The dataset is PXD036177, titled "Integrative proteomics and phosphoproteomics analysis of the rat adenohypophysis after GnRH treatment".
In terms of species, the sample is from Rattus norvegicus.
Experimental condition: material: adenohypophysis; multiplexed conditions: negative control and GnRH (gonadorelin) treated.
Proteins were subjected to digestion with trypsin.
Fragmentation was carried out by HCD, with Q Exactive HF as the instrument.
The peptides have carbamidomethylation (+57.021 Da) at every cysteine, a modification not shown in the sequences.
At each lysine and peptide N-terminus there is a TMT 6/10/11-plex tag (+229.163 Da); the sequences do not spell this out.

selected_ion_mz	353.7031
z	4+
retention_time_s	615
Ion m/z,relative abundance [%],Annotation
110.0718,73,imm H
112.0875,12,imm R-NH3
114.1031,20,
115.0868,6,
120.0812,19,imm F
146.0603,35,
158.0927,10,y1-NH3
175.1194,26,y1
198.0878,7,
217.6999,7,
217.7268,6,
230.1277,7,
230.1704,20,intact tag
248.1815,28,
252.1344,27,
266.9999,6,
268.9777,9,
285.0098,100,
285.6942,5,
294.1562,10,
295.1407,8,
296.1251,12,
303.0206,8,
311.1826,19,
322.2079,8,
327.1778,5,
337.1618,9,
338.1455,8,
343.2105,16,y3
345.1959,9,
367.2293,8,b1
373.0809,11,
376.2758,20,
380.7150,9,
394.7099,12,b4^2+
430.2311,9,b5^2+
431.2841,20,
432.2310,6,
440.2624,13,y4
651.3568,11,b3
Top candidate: HFHHALPPAR (firm)
Formula: C63[13C]4H99N20[15N]O13; Share of listed intensity explained: 35%; Backbone bonds with an ion: 7 of 9; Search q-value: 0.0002; Source protein: Neurosecretory protein VGF (Vgf, P20156); Organism: Rattus norvegicus; Precursor neutral mass: 1410.783 Da